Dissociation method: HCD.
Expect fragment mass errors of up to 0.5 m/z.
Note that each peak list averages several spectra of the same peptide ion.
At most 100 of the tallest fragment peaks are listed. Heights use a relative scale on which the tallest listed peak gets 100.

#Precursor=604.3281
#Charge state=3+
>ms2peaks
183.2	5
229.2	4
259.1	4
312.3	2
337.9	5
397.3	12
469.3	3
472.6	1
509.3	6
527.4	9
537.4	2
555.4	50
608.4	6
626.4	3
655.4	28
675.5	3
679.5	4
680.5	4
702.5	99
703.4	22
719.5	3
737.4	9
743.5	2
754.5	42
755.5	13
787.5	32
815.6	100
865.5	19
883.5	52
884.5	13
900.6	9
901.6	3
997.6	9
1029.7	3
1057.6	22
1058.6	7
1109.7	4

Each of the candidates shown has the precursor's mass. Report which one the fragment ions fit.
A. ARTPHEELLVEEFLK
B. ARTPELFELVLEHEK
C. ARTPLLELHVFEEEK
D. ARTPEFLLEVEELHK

D
Looking at matched b and y ions, we get 1 for A, 6 for B, 1 for C and 9 for D.

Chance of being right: 99%
Explained peaks: b3-NH3 = 312.3 | y3 = 397.3 | y4-NH3 = 509.3 | a5 = 527.4 | b5-H2O = 537.4 | b5 or y9^2+ = 555.4 | y5 = 655.4 | b6 = 702.5 | b6 isotope = 703.4 | y6-NH3 = 737.4 | y6 = 754.5 | y6 isotope = 755.5 | b7 = 815.6 | y7-H2O = 865.5 | y7 = 883.5 | y7 isotope = 884.5 | a8 = 900.6 | b9 = 1057.6 | b9 isotope = 1058.6 | y9 = 1109.7